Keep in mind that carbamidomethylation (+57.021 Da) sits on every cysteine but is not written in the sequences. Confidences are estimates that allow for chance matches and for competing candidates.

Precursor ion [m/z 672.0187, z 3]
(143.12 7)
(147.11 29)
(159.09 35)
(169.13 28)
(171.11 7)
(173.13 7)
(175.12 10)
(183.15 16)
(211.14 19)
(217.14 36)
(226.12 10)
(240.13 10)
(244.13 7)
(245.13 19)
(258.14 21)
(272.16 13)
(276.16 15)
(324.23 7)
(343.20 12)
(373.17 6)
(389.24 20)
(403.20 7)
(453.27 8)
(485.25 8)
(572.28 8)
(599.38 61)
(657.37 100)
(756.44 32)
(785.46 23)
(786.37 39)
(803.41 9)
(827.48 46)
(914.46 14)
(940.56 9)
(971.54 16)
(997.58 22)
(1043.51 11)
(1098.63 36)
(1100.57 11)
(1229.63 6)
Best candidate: VNRDSVDKEWWPILEK
Posterior probability: 99%
Modifications: none | Precursor mass error: +1.1 ppm | Backbone bonds with an ion: 10 of 15 | Observed mass: 2013.034 Da | Order not fixed by the main ion series: V1-D4, V6-D7, P12-I13
Matched peaks: 147.11 (y1), 159.09 (W immonium), 258.14 (y2-H2O), 276.16 (y2), 324.23 (int PIL), 343.20 (int VDK), 389.24 (y3), 453.27 (int PILE), 485.25 (b4), 572.28 (b5), 599.38 (y5), 785.46 (y6), 786.37 (b7), 914.46 (b8), 971.54 (y7), 1043.51 (b9), 1100.57 (y8)
Apparently also in the isolation window: IMTGLAVPTNIGR [z=2] - 175.12 (y1), 245.13 (b2), 403.20 (b4), 657.37 (y6), 756.44 (y7), 827.48 (y8), 940.56 (y9), 997.58 (y10), 1098.63 (y11)

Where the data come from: Origin (species): Microbacterium sp. Recorded for this sample: strain: HG3. Proteolytic enzyme: trypsin. Mass spectrometer: Q Exactive HF.